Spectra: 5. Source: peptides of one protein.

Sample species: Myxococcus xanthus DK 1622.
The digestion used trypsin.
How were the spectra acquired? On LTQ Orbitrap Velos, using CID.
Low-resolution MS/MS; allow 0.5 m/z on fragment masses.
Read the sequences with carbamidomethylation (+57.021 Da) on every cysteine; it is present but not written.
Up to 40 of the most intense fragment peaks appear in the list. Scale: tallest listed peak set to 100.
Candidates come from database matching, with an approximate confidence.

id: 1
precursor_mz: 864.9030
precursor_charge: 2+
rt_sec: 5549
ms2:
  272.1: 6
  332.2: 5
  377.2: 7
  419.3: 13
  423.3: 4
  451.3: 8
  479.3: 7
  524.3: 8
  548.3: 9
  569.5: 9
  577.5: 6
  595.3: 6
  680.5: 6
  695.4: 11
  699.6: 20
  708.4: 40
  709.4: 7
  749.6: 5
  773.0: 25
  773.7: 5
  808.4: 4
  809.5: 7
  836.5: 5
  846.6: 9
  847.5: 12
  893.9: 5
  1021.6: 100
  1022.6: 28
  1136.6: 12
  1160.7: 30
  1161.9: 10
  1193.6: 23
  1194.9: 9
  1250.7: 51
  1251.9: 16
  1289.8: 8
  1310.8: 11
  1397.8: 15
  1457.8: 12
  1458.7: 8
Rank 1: IAFFGGDPDNFEFPR
Certainty: secure
Annotated peaks: 272.1 = y2, 419.3 = y3, 548.3 = y4, 695.4 = y5, 809.5 = y6, 1021.6 = y8, 1136.6 = y9, 1193.6 = y10, 1250.7 = y11, 1397.8 = y12, 699.6 = y12++, 773.0 = y13++, 808.4 = y14++, 332.2 = b3, 479.3 = b4, 708.4 = b7, 1310.8 = b12, 1457.8 = b13, 451.3 = a4, 680.5 = a7, 709.4 = b7 iso1, 1022.6 = y8 iso1, 1458.7 = b13 iso1

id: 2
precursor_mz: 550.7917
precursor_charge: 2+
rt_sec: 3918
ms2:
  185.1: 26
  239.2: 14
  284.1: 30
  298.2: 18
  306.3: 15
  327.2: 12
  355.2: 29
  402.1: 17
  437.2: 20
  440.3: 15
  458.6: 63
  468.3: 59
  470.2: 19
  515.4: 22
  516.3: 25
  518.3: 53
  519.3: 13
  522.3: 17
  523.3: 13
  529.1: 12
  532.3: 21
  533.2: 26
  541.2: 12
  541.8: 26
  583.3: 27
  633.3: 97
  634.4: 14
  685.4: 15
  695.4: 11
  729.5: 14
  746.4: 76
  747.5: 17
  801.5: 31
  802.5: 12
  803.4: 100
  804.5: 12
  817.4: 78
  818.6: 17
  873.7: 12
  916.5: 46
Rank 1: LAVALDPDMR
Certainty: secure
Annotated peaks: 306.3 = y2, 518.3 = y4, 633.3 = y5, 746.4 = y6, 817.4 = y7, 916.5 = y8, 458.6 = y8++, 185.1 = b2, 284.1 = b3, 355.2 = b4, 468.3 = b5, 583.3 = b6, 327.2 = a4, 440.3 = a5, 541.8 = p-H2O++, 519.3 = y4 iso1, 634.4 = y5 iso1, 747.5 = y6 iso1, 818.6 = y7 iso1

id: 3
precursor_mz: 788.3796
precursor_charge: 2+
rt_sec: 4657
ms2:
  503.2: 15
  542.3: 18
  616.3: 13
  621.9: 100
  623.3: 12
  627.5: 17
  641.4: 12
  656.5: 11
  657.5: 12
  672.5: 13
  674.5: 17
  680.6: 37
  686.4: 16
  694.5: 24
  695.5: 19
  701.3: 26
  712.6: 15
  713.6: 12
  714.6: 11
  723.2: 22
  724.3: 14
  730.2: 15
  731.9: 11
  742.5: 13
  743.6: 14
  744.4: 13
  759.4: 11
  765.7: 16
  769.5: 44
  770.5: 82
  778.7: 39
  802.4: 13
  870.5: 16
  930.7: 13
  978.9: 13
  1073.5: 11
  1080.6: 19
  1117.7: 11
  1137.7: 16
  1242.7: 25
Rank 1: GFEPSQQWLDNVR
Certainty: secure
Annotated peaks: 503.2 = y4, 616.3 = y5, 802.4 = y6, 930.7 = y7, 1242.7 = y10, 621.9 = y10++, 686.4 = y11++, 1073.5 = b9

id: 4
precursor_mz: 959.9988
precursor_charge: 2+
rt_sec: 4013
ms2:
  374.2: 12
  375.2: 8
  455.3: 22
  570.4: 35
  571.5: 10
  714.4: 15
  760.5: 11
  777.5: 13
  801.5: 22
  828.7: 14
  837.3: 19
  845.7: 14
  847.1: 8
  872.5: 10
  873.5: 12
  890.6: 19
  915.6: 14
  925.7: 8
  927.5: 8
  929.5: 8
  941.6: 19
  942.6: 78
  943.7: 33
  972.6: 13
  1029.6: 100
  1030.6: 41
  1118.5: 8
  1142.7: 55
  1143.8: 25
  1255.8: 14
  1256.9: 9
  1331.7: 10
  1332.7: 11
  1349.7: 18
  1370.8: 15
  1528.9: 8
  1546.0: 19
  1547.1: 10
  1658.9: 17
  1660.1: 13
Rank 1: FVSTNDIIGGNSGSPVINK
Certainty: secure
Annotated peaks: 374.2 = y3, 570.4 = y5, 714.4 = y7, 801.5 = y8, 915.6 = y9, 972.6 = y10, 1029.6 = y11, 1142.7 = y12, 1255.8 = y13, 1370.8 = y14, 837.3 = y17++, 777.5 = b7, 890.6 = b8, 1118.5 = b11, 1349.7 = b14, 1546.0 = b16, 1658.9 = b17, 760.5 = b7-NH3, 872.5 = b8-H2O, 873.5 = b8-NH3, 929.5 = b9-H2O, 1331.7 = b14-H2O, 1332.7 = b14-NH3, 1528.9 = b16-NH3, 571.5 = y5 iso1, 1030.6 = y11 iso1, 1143.8 = y12 iso1, 1256.9 = y13 iso1, 1547.1 = b16 iso1, 1660.1 = b17 iso1

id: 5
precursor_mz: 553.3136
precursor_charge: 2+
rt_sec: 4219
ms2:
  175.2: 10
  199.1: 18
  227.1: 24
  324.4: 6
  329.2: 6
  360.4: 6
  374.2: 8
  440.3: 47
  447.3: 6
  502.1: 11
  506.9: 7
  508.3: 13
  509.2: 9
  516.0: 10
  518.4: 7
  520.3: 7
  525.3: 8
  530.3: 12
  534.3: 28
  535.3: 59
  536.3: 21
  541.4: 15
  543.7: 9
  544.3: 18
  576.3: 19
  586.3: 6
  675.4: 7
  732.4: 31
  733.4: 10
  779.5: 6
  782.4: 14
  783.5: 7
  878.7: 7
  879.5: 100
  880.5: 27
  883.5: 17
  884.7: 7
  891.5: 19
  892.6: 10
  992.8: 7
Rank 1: LLFGVENSVK
Certainty: secure
Annotated peaks: 447.3 = y4, 576.3 = y5, 675.4 = y6, 732.4 = y7, 879.5 = y8, 440.3 = y8++, 227.1 = b2, 374.2 = b3, 530.3 = b5, 329.2 = y6-H2O++, 199.1 = a2, 544.3 = p-H2O++, 733.4 = y7 iso1, 880.5 = y8 iso1

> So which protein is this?
Dipeptidyl-peptidase (MXAN_3774, Q1D5W7).

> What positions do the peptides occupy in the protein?
GFEPSQQWLDNVR (55-67), IAFFGGDPDNFEFPR (211-225), LLFGVENSVK (318-327), LAVALDPDMR (519-528), FVSTNDIIGGNSGSPVINK (626-644).

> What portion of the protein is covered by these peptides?
The protein has 714 residues and they cover 67 of them (9%).